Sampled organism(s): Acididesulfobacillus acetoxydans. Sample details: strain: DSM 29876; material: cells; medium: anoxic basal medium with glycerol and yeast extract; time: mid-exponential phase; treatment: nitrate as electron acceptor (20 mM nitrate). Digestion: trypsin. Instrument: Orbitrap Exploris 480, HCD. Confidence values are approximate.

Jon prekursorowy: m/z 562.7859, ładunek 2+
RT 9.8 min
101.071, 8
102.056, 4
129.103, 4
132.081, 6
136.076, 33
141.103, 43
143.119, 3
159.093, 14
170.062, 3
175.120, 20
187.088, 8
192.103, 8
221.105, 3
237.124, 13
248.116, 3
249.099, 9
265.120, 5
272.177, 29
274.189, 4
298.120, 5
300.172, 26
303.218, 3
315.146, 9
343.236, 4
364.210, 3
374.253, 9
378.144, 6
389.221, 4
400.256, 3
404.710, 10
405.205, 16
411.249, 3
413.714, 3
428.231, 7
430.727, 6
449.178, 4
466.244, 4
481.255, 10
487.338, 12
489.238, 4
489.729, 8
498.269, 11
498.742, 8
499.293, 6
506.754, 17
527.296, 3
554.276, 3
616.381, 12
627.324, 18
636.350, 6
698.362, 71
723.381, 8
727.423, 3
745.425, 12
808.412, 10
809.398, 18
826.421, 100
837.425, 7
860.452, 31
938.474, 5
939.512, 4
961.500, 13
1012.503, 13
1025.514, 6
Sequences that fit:
1) VSTNSGLYQR, 90%
Modifications: none
Calculated mass: 1123.5622 Da
Precursor mass error: -4.4 ppm
Bond coverage: 7 of 9
From protein: Altronate hydrolase (DEACI_0489, A0A8S0WIC2)
Taxon: Acididesulfobacillus acetoxydans
Peak assignments: 101.071 [Imm-Q], 136.076 [Imm-Y], 175.120 [y1], 466.244 [y3], 489.238 [b5], 554.276 [p-NH3²⁺], 636.350 [y5], 723.381 [y6], 837.425 [y7], 938.474 [y8], 1025.514 [y9]
Probable co-eluting peptide: IWQAESHVR [z=2] - 274.189 [y2], 300.172 [b2], 411.249 [y3], 428.231 [b3], 627.324 [y5], 698.362 [y6], 826.421 [y7], 1012.503 [y8]